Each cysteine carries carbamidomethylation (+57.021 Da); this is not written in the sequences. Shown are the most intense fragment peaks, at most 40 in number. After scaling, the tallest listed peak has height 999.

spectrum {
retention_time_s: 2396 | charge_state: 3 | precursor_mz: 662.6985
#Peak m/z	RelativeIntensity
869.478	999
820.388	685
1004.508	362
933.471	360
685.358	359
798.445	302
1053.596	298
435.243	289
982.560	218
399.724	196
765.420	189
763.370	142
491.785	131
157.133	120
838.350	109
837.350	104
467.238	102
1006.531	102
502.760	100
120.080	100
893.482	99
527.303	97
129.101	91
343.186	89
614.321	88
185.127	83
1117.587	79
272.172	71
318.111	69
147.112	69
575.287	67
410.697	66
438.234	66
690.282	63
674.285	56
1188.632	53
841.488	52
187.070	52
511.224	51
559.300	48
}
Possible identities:
1. RTQLDALAIAIGTSHGAYK (secure)
Modifications: none; Elemental formula: C87H144N26O27; Monoisotopic mass: 1985.0694 Da; Precursor mass error: +2.1 ppm; Backbone bonds with an ion: 11 of 18; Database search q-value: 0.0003; Precursor neutral mass: 1985.074 Da
Labelled peaks:
147.112 → y1
438.234 → y4
575.287 → y5
763.370 → y7
820.388 → y8
410.697 → y8^2+
933.471 → y9
467.238 → y9^2+
1004.508 → y10
502.760 → y10^2+
1117.587 → y11
559.300 → y11^2+
1188.632 → y12
614.321 → b5
685.358 → b6
343.186 → b6^2+
798.445 → b7
399.724 → b7^2+
869.478 → b8
435.243 → b8^2+
982.560 → b9
491.785 → b9^2+
1053.596 → b10
527.303 → b10^2+
129.101 → y1-H2O
841.488 → a8
157.133 → int. AL-CO
185.127 → int. AL
187.070 → int. DA

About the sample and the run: Cleaved with trypsin. The measurements used Orbitrap Exploris 480 as the mass spectrometer and HCD for fragmentation.